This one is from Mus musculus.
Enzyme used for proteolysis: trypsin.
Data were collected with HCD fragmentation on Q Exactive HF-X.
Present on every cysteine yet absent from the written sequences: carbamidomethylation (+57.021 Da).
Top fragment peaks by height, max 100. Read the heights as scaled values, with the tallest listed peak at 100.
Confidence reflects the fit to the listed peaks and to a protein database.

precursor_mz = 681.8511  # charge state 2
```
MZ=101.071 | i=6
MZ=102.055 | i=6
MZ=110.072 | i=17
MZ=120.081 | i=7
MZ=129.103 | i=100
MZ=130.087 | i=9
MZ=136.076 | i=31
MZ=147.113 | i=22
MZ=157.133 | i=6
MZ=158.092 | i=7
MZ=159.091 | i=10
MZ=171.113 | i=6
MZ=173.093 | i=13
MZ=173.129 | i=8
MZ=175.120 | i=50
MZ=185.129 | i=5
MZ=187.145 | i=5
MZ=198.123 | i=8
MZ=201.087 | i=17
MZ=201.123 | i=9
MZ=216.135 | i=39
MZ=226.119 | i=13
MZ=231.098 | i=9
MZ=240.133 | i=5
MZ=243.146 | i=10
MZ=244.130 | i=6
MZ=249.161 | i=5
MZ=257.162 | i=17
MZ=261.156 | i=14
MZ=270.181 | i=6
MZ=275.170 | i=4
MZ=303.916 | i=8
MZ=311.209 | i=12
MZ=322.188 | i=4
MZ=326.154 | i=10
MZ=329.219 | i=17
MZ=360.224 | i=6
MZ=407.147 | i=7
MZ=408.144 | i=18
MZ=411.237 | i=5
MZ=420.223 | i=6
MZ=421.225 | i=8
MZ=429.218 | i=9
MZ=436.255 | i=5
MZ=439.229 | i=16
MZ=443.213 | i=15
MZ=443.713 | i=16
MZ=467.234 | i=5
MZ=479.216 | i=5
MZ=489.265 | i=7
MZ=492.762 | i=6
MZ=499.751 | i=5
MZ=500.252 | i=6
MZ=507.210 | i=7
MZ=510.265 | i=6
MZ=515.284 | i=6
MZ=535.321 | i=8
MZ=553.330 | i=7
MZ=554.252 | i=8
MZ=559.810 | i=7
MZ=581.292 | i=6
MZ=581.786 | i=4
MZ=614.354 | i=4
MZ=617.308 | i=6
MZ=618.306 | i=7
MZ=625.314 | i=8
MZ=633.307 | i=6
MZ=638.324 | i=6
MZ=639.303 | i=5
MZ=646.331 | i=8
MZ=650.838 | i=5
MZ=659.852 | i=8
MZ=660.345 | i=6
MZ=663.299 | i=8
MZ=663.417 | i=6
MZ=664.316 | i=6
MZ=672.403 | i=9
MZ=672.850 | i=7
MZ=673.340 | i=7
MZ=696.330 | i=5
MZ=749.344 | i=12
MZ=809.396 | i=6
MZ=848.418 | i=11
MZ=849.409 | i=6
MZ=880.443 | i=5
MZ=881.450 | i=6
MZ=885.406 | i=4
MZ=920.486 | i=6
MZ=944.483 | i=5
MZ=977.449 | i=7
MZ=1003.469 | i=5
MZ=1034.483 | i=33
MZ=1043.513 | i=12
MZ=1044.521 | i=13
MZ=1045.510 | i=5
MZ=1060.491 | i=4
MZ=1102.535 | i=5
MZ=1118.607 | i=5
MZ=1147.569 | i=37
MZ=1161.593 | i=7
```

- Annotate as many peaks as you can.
  147.113 is y1 +K; 261.156 is y2 +N; 360.224 is y3 +V; 489.265 is y4 +E; 618.306 is y5 +E; 749.344 is y6 +M; 848.418 is y7 +V; 977.449 is y8 +E; 1034.483 is y9 +G; 1147.569 is y10 +L; 638.324 is y11^2 +K; 216.135 is b2 +SK; 329.219 is b3 +L; 515.284 is b5 +GE; 614.354 is b6 +V; 1003.469 is b9 +MEE; 1102.535 is b10 +V; 129.103 is y1-18; 130.087 is y1-17; 243.146 is y2-18; 244.130 is y2-17; 198.123 is b2-18; 311.209 is b3-18; 672.850 is precursor-18^2; 673.340 is precursor-17^2; 102.055 is imm(E)

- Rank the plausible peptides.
  #1 SKLGEVMEEVNK 99%
Probable second peptide in the scan: RHEMPPHIYAIADTAYR, 3+, precursor 681.01. Ions: 175.120 is y1; 510.265 is y4; 554.252 is b4; 696.330 is y6; 1043.513 is y9